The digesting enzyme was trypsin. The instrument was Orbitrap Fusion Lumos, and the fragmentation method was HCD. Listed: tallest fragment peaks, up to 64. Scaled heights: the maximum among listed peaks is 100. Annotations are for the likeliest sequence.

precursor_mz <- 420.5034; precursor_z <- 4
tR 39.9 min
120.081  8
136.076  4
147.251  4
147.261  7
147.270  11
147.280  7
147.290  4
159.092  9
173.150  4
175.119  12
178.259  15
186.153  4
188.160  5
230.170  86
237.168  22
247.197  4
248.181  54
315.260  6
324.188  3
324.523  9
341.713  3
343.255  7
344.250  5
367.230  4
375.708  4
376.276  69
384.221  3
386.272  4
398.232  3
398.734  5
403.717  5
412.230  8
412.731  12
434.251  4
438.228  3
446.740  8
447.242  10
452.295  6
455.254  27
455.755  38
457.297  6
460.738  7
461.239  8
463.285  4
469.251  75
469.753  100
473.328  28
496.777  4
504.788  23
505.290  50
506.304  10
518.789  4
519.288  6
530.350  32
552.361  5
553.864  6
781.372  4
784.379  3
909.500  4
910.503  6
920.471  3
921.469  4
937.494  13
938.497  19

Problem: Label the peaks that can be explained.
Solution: 376.276 -> y(1) +K[+229.1629]; 473.328 -> y(2) +P; 237.168 -> y(2)^2+; 530.350 -> y(3) +G; 324.188 -> y(10)^4+; 386.272 -> b(1) +[+229.1629]-R; 412.230 -> b(5)^2+; 937.494 -> b(6) +N; 469.251 -> b(6)^2+; 518.789 -> b(7)^2+ +V; 506.304 -> b(2)-NH3; 403.717 -> b(5)-NH3^2+; 920.471 -> b(6)-NH3; 460.738 -> b(6)-NH3^2+; 909.500 -> a(6); 384.221 -> int. GNVL; 159.092 -> imm. W; 230.170 -> cleaved tag; 461.239 -> b(6)-NH3^2+ isotope

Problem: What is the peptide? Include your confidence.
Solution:
- [+229.1629]-RHWGGNVLGPK[+229.1629] (very high)